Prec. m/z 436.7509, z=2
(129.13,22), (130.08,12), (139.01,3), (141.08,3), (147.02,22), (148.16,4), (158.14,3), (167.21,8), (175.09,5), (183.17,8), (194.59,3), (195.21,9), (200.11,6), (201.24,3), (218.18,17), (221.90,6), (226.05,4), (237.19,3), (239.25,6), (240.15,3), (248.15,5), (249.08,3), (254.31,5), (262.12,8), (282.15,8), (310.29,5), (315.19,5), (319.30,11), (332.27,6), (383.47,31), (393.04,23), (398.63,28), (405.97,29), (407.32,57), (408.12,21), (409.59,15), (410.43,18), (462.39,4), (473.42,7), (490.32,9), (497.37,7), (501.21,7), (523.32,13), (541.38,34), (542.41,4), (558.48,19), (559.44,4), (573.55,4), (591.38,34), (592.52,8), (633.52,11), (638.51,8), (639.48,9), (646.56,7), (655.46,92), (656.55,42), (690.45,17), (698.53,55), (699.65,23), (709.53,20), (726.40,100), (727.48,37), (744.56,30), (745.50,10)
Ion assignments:
* 726.40 = b7
* 655.46 = b6
* 656.55 = b6 isotope
* 727.48 = b7 isotope
* 591.38 = y6
* 541.38 = b5
* 383.47 = b3
* 129.13 = y1-H2O
* 218.18 = y2
* 690.45 = y7
* 523.32 = b5-H2O
* 490.32 = y5
* 592.52 = y6 isotope
* 183.17 = b1
* 332.27 = y3
* 200.11 = y2-H2O
* 254.31 = a2
* 315.19 = y3-NH3
* 542.41 = b5 isotope
Top candidate: (+26.02)-RVTGTNAK (90%)
Monoisotopic mass: 871.4876 Da
Explained intensity: 47%
Bonds covered: 6 of 7
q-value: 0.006
Protein match: Small ribosomal subunit protein bS18 (rpsR, P21475)
Order not shown by the fragments: G4-T5

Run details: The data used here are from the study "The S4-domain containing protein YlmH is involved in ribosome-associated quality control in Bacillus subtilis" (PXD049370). Sample source (organism): Bacillus subtilis subsp. subtilis str. 168. Sample details: strain: 168; material: cells; medium: LB; extract: anti-FLAG affinity pull-down, in-gel tryptic digest. The sample was digested using trypsin. Which instrument? Q Exactive Plus. The fragment scans are low resolution (about ±0.5 m/z).